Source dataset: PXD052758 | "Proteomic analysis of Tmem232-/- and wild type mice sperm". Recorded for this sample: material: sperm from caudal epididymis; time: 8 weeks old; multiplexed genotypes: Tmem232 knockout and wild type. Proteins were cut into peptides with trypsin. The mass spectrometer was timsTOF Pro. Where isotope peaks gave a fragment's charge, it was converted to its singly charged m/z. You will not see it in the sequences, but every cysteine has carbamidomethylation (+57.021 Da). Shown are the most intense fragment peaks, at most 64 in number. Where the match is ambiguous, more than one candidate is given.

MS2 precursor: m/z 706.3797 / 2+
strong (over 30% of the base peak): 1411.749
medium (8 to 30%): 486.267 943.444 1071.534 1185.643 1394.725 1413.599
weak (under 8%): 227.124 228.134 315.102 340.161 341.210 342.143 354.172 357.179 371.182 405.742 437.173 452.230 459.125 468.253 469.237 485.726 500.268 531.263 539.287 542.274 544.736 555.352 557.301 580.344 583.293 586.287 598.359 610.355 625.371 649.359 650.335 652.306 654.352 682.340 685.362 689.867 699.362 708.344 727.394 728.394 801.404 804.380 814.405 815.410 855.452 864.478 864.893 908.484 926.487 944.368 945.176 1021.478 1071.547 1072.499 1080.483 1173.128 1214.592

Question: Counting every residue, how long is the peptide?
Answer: 12 residues in total.

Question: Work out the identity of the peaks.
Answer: b2 (228.134); int(PQN) (340.161); y4-H2O (468.253); y4-NH3 (469.237); y4 (486.267); int(LKEE) (500.268); y5 (557.301); b5-H2O (580.344); b5 (598.359); y11++ (649.359); y6 (685.362); b6 (727.394); y7 (814.405); b7 (855.452); b8-H2O (908.484); b8 (926.487); y8 (943.444); y9 (1071.547); p (1411.749)

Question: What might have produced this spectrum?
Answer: NLLKEEQAPQNK (prob. 99%)